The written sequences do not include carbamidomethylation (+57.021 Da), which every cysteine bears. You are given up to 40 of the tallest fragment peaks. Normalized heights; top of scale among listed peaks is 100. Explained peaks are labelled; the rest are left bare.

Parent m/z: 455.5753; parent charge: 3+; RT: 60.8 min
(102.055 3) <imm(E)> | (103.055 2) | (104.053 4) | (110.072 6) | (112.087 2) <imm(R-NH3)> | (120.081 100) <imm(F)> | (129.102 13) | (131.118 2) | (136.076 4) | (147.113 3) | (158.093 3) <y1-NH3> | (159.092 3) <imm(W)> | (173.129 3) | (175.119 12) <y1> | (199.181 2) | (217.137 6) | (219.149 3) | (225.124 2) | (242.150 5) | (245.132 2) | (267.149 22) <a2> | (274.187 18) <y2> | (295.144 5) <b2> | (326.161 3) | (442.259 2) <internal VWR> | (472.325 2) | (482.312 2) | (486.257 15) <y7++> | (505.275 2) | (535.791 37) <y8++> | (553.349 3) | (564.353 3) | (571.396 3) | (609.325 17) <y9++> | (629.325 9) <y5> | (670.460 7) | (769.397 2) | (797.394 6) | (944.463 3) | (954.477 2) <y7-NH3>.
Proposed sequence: FFVWRPEEVR
Probability: 99%
Modified residues: none
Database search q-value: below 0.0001
Source protein: Spermatogenesis-associated protein 20-like TRX domain-containing protein (MXAN_5954, Q1CZT2)
Protein's organism: Myxococcus xanthus
Precursor neutral mass: 1363.704 Da
Residues whose order the peaks leave open: W4-R5, P6-E8

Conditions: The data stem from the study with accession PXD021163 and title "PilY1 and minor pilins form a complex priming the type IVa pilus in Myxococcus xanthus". The sample under study is from Myxococcus xanthus DK 1622. The sample: strain: DK1622 derivative. Peptides were generated by digestion with trypsin. Spectrometer: Q Exactive.